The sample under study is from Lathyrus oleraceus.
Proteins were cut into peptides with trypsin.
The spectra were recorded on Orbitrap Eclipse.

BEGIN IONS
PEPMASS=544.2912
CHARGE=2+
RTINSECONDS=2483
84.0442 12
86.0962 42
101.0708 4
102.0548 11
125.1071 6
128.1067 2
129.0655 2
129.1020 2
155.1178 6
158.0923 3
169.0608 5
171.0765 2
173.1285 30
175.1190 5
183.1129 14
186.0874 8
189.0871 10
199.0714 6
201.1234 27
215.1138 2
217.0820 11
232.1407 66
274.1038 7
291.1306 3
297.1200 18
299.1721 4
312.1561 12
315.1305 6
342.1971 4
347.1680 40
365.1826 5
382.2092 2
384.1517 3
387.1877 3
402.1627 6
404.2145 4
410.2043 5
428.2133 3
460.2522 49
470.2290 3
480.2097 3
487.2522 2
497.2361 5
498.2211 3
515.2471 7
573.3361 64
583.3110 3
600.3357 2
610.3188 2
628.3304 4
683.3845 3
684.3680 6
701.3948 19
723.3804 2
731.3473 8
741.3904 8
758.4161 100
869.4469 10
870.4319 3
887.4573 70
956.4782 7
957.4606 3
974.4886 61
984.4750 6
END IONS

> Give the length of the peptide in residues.
The peptide is 10 residues long.

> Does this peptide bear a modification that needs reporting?
No modification to report.

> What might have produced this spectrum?
LSEGQLIDGR (99%)

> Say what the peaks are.
84.04 (immonium E-H2O), 86.10 (immonium L/I), 101.07 (immonium Q), 102.05 (immonium E), 158.09 (y1-NH3), 173.13 (a2), 175.12 (y1), 183.11 (b2-H2O), 186.09 (int. GQ), 189.09 (int. SE-CO), 199.07 (int. SE-H2O), 201.12 (b2), 215.11 (y2-NH3), 217.08 (int. SE), 232.14 (y2), 274.10 (int. SEG), 297.12 (int. EGQ-H2O), 299.17 (int. GQL), 312.16 (b3-H2O), 315.13 (int. EGQ), 342.20 (y6-H2O(2+)), 347.17 (y3), 387.19 (b4), 402.16 (int. SEGQ), 428.21 (int. EGQL), 460.25 (y4), 487.25 (a5), 497.24 (b5-H2O), 498.22 (b5-NH3), 515.25 (b5), 573.34 (y5), 600.34 (a6), 610.32 (b6-H2O), 628.33 (b6), 683.38 (y6-H2O), 684.37 (y6-NH3), 701.39 (y6), 741.39 (y7-NH3), 758.42 (y7), 869.45 (y8-H2O), 870.43 (y8-NH3), 887.46 (y8), 956.48 (y9-H2O), 957.46 (y9-NH3), 974.49 (y9)

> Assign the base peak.
At m/z 758.4161 the ion is y7, which denotes the last 7 residues (GQLIDGR), charge 1+.

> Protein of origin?
Protein TIC 55, chloroplastic (TIC55, O49931, Pisum sativum), residues 151 to 160 (shared; other genes: 1).

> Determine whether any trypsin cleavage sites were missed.
Zero.